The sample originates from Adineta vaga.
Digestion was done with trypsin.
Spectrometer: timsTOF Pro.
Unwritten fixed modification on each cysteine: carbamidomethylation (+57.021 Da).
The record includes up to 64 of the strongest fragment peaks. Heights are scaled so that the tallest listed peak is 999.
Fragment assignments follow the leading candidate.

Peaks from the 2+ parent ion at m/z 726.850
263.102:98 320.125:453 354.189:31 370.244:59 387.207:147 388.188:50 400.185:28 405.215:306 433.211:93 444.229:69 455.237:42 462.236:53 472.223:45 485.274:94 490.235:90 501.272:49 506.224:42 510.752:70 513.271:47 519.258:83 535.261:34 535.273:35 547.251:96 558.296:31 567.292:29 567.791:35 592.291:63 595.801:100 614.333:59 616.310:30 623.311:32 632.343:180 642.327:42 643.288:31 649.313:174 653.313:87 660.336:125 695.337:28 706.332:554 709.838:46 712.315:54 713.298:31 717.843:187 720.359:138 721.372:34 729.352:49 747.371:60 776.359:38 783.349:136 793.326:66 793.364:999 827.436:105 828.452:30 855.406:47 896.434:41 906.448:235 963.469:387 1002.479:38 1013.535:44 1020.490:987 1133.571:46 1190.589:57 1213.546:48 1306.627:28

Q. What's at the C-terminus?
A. R, arginine.

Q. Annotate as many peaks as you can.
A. {"263.10": "b2", "320.13": "b3", "405.22": "a4", "433.21": "b4", "462.24": "a5", "472.22": "b5-H2O", "490.24": "b5", "510.75": "y11(2+)", "519.26": "a6", "535.26": "y4", "547.25": "b6", "558.30": "y12-H2O(2+)", "567.29": "y12(2+)", "567.79": "y12(2+)+i", "592.29": "y5", "595.80": "y13(2+)", "632.34": "a7", "642.33": "b7-H2O", "649.31": "y6", "653.31": "y14(2+)", "660.34": "b7", "706.33": "y7", "717.84": "prec-H2O(2+)", "729.35": "b8-H2O", "747.37": "b8", "793.36": "y8", "906.45": "y9", "963.47": "y10", "1002.48": "y11-H2O", "1020.49": "y11", "1133.57": "y12", "1190.59": "y13"}

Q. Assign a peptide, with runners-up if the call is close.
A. FDGIGGLSGGGCVTR, 99%